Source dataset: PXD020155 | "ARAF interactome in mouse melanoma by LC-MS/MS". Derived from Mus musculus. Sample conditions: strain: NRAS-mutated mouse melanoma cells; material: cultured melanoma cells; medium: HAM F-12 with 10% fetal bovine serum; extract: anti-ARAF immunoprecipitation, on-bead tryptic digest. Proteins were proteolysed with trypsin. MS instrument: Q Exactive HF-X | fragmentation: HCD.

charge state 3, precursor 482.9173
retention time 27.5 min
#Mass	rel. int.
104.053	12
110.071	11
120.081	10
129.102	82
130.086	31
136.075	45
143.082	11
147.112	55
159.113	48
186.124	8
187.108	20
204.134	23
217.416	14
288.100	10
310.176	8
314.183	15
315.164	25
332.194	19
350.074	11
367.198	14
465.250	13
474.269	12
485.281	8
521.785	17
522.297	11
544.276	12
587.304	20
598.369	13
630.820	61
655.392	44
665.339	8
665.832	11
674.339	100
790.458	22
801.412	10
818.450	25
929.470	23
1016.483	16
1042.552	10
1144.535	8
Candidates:
  VSSMLQRTPDQGK, 0.99
Molecular formula: C59H103N19O21S; Error: +0.3 ppm; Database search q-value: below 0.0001; Source protein: Calcineurin-binding protein cabin-1 (Cabin1, G3X8Q1); Protein's organism: Mus musculus
Fragment ions:
m/z 104.053: Imm-M
m/z 129.102: y1-H2O
m/z 130.086: y1-NH3
m/z 147.112: y1
m/z 159.113: a2
m/z 186.124: y2-H2O
m/z 187.108: b2
m/z 204.134: y2
m/z 314.183: y3-H2O
m/z 315.164: y3-NH3
m/z 332.194: y3
m/z 465.250: y8++
m/z 521.785: y9++
m/z 544.276: y5
m/z 587.304: y10++
m/z 630.820: y11++
m/z 665.339: y12-H2O++
m/z 665.832: y12-NH3++
m/z 674.339: y12++
m/z 801.412: y7
m/z 929.470: y8
m/z 1042.552: y9